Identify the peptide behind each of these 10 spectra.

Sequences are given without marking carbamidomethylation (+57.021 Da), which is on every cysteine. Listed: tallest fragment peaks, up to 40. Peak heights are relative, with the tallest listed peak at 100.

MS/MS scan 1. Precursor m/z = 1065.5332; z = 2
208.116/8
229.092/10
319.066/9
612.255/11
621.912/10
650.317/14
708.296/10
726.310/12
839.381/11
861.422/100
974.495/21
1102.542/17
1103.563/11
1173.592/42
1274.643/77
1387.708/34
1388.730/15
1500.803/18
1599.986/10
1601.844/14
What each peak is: 861.422 -> y8, 1274.643 -> y12, 1173.592 -> y11, 1387.708 -> y13, 974.495 -> y9, 1500.803 -> y14, 1102.542 -> y10, 1601.844 -> y15, 650.317 -> y6, 726.310 -> b7-NH3, 839.381 -> b8-NH3, 229.092 -> b2
Best match: NNNDATLLTAQLPNPTGYGR
Assignment confidence: highly likely, 90%
Could also be: n/a
Precursor mass error: +0.8 ppm

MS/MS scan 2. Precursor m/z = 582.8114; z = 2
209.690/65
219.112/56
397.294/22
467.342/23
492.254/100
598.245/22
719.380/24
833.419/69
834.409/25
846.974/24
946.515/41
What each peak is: 492.254 -> y4, 833.419 -> y7, 219.112 -> b2, 946.515 -> y8, 719.380 -> y6
Best match: AFINNLPGYR
Assignment confidence: highly likely, 90%
Could also be: n/a
Precursor mass error: -0.4 ppm

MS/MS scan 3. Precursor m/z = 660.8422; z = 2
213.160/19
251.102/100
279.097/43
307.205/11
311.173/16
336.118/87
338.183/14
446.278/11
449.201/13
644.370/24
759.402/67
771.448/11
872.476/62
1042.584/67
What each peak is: 251.102 -> a2, 336.118 -> b3, 759.402 -> y7, 1042.584 -> y10, 872.476 -> y8, 279.097 -> b2, 644.370 -> y6, 213.160 -> int. VI, 449.201 -> b4
Best match: DYGLIDRVIEGA
Assignment confidence: highly likely, 90%
Could also be: n/a
Precursor mass error: -1.7 ppm

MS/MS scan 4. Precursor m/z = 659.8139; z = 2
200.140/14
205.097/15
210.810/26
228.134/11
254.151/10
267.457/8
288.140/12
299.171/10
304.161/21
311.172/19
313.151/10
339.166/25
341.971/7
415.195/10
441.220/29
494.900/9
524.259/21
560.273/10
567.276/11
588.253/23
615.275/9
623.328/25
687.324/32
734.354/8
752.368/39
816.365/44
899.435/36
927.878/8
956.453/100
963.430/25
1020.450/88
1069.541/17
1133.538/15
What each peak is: 956.453 -> y8-CH4SO, 1020.450 -> y8, 816.365 -> y6, 752.368 -> y6-CH4SO, 899.435 -> y7-CH4SO, 687.324 -> y5, 441.220 -> y3, 963.430 -> y7, 339.166 -> b4-NH3, 623.328 -> y5-CH4SO, 588.253 -> y4, 524.259 -> y4-CH4SO, 304.161 -> y2, 1069.541 -> y9-CH4SO, 1133.538 -> y9, 205.097 -> int. GF, 200.140 -> int. NL-CO, 228.134 -> int. NL, 567.276 -> y9++, 299.171 -> b3, 615.275 -> b6-NH3
Best match: ANLGFEVM[Oxidation]HER
Assignment confidence: almost certain, 99%
Could also be: n/a
Precursor mass error: -0.2 ppm

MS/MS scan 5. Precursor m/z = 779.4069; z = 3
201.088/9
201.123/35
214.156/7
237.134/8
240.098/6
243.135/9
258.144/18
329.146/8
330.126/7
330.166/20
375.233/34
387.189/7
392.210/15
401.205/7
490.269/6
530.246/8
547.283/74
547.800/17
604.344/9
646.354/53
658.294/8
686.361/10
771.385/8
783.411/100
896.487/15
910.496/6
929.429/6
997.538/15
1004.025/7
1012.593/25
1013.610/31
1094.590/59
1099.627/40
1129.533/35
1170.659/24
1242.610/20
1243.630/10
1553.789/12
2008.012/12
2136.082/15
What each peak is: 783.411 -> y7, 547.283 -> y5, 1094.590 -> y10, 646.354 -> y6, 1129.533 -> b10, 201.123 -> b2, 375.233 -> y3, 1242.610 -> b11, 330.166 -> b3, 547.800 -> y10++, 392.210 -> y7++, 2136.082 -> y19, 997.538 -> y9, 896.487 -> y8, 1553.789 -> b14, 604.344 -> y11++, 201.088 -> int. EA, 243.135 -> int. IE, 237.134 -> int. HV, 530.246 -> b5, 658.294 -> b6, 329.146 -> int. AEQ, 771.385 -> b7, 1004.025 -> y18++, 330.126 -> int. EAE, 401.205 -> b4, 490.269 -> y4
Best match: SIEAEQLKDDLPTIHVGDTVR
Assignment confidence: almost certain, 99%
Could also be: n/a
Precursor mass error: -1.3 ppm

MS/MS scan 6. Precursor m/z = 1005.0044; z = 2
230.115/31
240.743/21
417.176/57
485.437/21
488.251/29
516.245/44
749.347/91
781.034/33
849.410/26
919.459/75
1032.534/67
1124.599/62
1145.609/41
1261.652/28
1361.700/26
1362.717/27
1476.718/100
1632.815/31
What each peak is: 1476.718 -> y14, 749.347 -> b7, 919.459 -> y9, 1032.534 -> y10, 417.176 -> b4-NH3, 516.245 -> b5-NH3, 1145.609 -> y11, 1632.815 -> y16, 230.115 -> b2, 1361.700 -> b13
Best match: QTFGVDTDILAVTASNSNR
Assignment confidence: highly likely, 90%
Could also be: n/a
Precursor mass error: +4.0 ppm

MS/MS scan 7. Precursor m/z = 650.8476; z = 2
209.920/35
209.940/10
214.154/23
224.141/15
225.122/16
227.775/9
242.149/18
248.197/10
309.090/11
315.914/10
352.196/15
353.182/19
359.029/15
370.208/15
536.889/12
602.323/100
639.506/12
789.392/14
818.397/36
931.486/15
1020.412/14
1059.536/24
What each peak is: 602.323 -> y6, 818.397 -> y8, 1059.536 -> y10, 214.154 -> a2, 353.182 -> b3-NH3, 242.149 -> b2, 225.122 -> b2-NH3, 931.486 -> y9, 370.208 -> b3, 352.196 -> b3-H2O, 224.141 -> b2-H2O
Best match: QLQITDPTGTAR
Assignment confidence: highly likely, 90%
Could also be: n/a
Precursor mass error: +1.8 ppm

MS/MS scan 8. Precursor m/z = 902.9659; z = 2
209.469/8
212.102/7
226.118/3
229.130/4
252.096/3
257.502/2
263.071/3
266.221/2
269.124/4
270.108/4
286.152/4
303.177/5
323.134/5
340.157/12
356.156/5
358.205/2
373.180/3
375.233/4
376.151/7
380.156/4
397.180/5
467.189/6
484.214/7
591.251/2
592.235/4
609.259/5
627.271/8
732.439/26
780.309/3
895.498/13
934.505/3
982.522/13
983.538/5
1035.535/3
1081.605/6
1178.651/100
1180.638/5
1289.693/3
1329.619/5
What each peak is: 1178.651 -> y10, 732.439 -> y6, 982.522 -> y8, 895.498 -> y7, 340.157 -> int. PNQ, 627.271 -> b6, 212.102 -> int. PN, 1081.605 -> y9, 356.156 -> int. SGPN, 397.180 -> int. GPNQ, 609.259 -> b6-H2O, 375.233 -> y3, 269.124 -> int. GPN, 270.108 -> b3-H2O, 1289.693 -> y11-NH3, 226.118 -> int. QP, 358.205 -> y3-NH3
Best match: [Acetyl]-TSGPNQPVSYPIFTVR
Assignment confidence: highly likely, 90%
Could also be: n/a
Precursor mass error: +0.9 ppm

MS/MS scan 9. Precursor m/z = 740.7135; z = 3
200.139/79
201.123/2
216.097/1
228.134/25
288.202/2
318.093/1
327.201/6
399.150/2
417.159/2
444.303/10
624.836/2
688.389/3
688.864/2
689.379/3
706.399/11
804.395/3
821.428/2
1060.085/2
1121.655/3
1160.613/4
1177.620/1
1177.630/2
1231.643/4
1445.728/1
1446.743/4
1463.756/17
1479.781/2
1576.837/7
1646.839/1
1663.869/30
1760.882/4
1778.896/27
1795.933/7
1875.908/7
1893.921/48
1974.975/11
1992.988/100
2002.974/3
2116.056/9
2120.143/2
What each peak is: 1992.988 -> y18, 200.139 -> a2, 1893.921 -> y17, 1663.869 -> y15, 1778.896 -> y16, 228.134 -> b2, 1463.756 -> y13, 1974.975 -> y18-H2O, 706.399 -> y5, 444.303 -> y3, 1875.908 -> y17-H2O, 1576.837 -> y14, 327.201 -> b3, 1231.643 -> y11-NH3, 1760.882 -> y16-H2O, 688.389 -> y5-H2O, 804.395 -> y6-NH3, 688.864 -> y12++, 288.202 -> y2, 417.159 -> int. VDDS, 624.836 -> y11++, 821.428 -> y6, 201.123 -> int. SI, 1177.630 -> y10, 318.093 -> int. DDS, 1646.839 -> y15-NH3, 216.097 -> int. SQ
Best match: NIVDDSISQAGSLVDFDRLR
Assignment confidence: almost certain, 99%
Could also be: n/a
Precursor mass error: +0.2 ppm

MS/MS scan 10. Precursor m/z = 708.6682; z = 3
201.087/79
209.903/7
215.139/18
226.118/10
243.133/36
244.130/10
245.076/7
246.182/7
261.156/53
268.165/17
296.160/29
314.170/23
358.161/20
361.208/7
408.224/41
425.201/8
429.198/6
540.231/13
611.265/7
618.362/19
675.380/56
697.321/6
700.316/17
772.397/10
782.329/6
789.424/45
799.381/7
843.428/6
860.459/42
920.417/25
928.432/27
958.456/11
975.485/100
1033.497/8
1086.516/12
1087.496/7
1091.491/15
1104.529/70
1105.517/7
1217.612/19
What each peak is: 928.432 -> b8, 920.417 -> y8, 700.316 -> b6, 1091.491 -> b9, 1033.497 -> y9, 799.381 -> b7, 361.208 -> y3, 246.182 -> y2, 782.329 -> b13++
Best match: RPGTCQVEYLDDETVDVK
Assignment confidence: highly likely, 90%
Could also be: n/a
Precursor mass error: -0.6 ppm

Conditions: Organisms in this study: Synechococcus sp. and Picosynechococcus sp. PCC 7002. APEX2 proximity labelling was used to map the thylakoid lumen proteome of the cyanobacterium Synechococcus sp. PCC 7002. Biotinylated proteins from cells expressing lumen-targeted PsbU-APEX2 were compared with those from cells expressing cytoplasmic GFP-APEX2 (two independent samples each) by label-free proteomics. Digested with trypsin. Mass spectrometer used: Q Exactive HF-X. Fragment m/z values are singly charged equivalents where a charge could be assigned, and as recorded otherwise.